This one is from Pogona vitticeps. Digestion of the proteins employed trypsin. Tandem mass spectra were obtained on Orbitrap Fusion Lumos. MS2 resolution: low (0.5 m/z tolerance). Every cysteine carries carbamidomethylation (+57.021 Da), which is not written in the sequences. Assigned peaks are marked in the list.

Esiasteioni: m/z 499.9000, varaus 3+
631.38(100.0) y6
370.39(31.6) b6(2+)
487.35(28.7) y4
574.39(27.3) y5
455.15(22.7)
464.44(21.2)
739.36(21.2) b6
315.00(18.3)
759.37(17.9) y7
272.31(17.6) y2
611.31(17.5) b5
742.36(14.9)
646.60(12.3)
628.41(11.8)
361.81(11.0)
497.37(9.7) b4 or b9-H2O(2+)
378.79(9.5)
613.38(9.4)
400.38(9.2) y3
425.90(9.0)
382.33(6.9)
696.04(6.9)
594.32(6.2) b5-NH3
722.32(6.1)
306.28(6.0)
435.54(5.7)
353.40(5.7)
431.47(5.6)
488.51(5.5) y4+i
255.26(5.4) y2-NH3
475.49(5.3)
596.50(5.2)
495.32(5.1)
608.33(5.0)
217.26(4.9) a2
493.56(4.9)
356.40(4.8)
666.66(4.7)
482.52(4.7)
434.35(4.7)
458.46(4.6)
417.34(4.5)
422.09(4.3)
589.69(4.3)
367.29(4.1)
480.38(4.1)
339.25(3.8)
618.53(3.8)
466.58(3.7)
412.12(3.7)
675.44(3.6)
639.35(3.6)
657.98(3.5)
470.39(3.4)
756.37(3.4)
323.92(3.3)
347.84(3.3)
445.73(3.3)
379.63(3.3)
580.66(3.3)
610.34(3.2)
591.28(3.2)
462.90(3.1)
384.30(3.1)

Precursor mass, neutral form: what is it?
Mass (neutral) 1496.678 Da, computed as (m/z − 1.00728) × 3.

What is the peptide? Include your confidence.
MLHDNQQGSSQPR (prob. 99%)

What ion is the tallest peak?
The peak at m/z 631.38 comes from y6, that is, the last 6 residues (GSSQPR), charge 1+.

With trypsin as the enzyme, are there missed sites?
No missed cleavages.

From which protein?
PDZ and LIM domain protein 3 (PDLIM3, A0A6J0UD35), residues 236 to 248.

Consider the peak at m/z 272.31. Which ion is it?
That peak, m/z 272.31, is y2: the last 2 residues (PR), charge 1+.